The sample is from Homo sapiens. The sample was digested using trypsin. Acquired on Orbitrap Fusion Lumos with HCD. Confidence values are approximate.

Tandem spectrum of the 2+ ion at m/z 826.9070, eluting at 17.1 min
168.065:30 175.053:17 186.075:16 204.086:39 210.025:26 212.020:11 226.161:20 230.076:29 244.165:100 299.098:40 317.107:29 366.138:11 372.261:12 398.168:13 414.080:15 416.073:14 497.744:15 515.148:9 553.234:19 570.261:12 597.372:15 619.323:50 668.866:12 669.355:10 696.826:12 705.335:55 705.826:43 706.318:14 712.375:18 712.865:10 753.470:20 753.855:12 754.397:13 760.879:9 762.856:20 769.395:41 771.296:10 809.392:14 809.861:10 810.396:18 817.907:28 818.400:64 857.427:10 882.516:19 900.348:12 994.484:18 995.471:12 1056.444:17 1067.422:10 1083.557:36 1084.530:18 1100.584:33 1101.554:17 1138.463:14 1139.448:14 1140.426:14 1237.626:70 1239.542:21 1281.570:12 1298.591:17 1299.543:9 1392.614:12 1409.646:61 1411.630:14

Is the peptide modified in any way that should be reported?
Yes, modified as follows: dioxidation on W6.

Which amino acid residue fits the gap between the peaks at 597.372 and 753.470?
For a gap of 156.098, the match is arginine (R), with residue mass 156.101.

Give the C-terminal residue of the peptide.
K (lysine).

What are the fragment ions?
y2 = 244.165, y3 = 372.261, y5 = 597.372, y6 = 753.470, y7 = 882.516, y8 = 1100.584, y9 = 1237.626, y9++ = 619.323, y10++ = 668.866, y11++ = 712.375, y12++ = 769.395, b2 = 230.076, b3 = 317.107, b5 = 553.234, b6 = 771.296, b7 = 900.348, b8 = 1056.444, b10 = 1281.570, b11 = 1409.646, b11++ = 705.335, b12++ = 753.855, y8-NH3 = 1083.557, y12-NH3++ = 760.879, b3-H2O = 299.098, b4-H2O = 398.168, b11-NH3 = 1392.614, b11-NH3++ = 696.826, p-H2O++ = 817.907, p-NH3++ = 818.400

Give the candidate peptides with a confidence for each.
DNSVHW(diox)ERPQKPK
Confidence: high
Runners-up: none in contention

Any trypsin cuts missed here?
None.

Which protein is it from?
Alpha-2-macroglobulin (A2M, P01023), residues 1178 to 1190.

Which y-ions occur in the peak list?
y2, y3, y5, y6, y7, y8, y9, y10, y11 and y12.

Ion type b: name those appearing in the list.
b2, b3, b5, b6, b7, b8, b10, b11 and b12.